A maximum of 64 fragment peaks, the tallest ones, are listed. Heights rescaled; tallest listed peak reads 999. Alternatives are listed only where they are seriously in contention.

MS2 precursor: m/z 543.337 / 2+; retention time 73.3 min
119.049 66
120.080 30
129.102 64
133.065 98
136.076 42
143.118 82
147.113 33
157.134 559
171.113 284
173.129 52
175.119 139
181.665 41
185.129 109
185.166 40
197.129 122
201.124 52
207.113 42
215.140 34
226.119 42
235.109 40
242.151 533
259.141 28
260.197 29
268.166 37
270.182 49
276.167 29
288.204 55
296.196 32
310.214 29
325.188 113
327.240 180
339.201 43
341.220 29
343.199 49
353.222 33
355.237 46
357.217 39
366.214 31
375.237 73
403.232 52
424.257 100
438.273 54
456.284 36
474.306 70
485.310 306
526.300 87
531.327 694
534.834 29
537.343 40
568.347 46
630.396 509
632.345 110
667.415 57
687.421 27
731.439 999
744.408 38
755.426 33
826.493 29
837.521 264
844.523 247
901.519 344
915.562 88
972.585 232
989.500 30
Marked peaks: 175.119: y1 +R; 276.167: y2 +T; 375.237: y3 +V; 474.306: y4 +V; 531.327: y5 +G; 630.396: y6 +V; 731.439: y7 +T; 844.523: y8 +L; 915.562: y9 +A; 972.585: y10 +G; 171.113: b2 +LG; 242.151: b3 +A; 355.237: b4 +L; 456.284: b5 +T; 259.141: y2-NH3; 357.217: y7-H2O^2; 438.273: b5-H2O; 537.343: b6-H2O; 143.118: a2; 327.240: a4; 157.134: internal-AL-CO; 173.129: internal-TV-CO; 185.129: internal-AL; 197.129: internal-LT-H2O; 201.124: internal-TV; 215.140: internal-LT; 343.199: internal-GALT
Proposed sequence: LGALTVGVVTR (99%)
Modified residues: none
Formula: C48H88N14O14
Matched intensity: 68%
Cleavages seen: 10 of 10
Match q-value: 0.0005
Source protein: Cell division protein FtsZ (ftsZ, P9WN95)
Location: 121-131
Taxon: Mycobacterium tuberculosis
Precursor neutral mass: 1084.659 Da
Order not shown by the fragments: none

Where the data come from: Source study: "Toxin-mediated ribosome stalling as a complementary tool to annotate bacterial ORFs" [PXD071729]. Taxonomy: Mycobacterium tuberculosis H37Rv. The digest was prepared with trypsin. Spectra were acquired on Orbitrap Eclipse.